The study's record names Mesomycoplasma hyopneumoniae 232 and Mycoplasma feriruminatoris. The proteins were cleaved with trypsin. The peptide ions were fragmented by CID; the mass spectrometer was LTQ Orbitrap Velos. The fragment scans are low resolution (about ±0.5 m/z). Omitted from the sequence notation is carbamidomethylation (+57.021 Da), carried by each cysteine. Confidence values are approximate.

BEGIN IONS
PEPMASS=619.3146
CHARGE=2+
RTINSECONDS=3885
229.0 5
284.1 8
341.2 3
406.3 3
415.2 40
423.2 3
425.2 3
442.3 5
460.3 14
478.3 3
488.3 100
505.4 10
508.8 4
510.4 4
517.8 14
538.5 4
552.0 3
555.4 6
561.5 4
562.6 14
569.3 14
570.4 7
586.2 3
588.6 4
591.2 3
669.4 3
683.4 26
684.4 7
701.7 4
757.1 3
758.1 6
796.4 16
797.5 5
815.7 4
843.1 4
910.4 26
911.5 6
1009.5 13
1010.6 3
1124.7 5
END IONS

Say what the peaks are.
* 406.3 = y(3) +QMK
* 569.3 = y(4) +Y
* 683.4 = y(5) +N
* 796.4 = y(6) +L
* 910.4 = y(7) +N
* 1009.5 = y(8) +V
* 505.4 = y(8)++
* 1124.7 = y(9) +D
* 562.6 = y(9)++
* 229.0 = b(2) +ID
* 442.3 = b(4) +VN
* 555.4 = b(5) +L
* 669.4 = b(6) +N
* 425.2 = b(4)-NH3
* 570.4 = y(4) iso1
* 684.4 = y(5) iso1
* 797.5 = y(6) iso1
* 911.5 = y(7) iso1
* 1010.6 = y(8) iso1

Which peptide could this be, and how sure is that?
IDVNLNYQMK
Estimated confidence: secure

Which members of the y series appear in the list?
y3, y4, y5, y6, y7, y8 and y9.

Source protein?
Xaa-pro aminopeptidase (pepP, Q5ZZM7, Mesomycoplasma hyopneumoniae), residues 158 to 167.

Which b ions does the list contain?
b2, b4, b5 and b6.

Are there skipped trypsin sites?
No missed cleavages.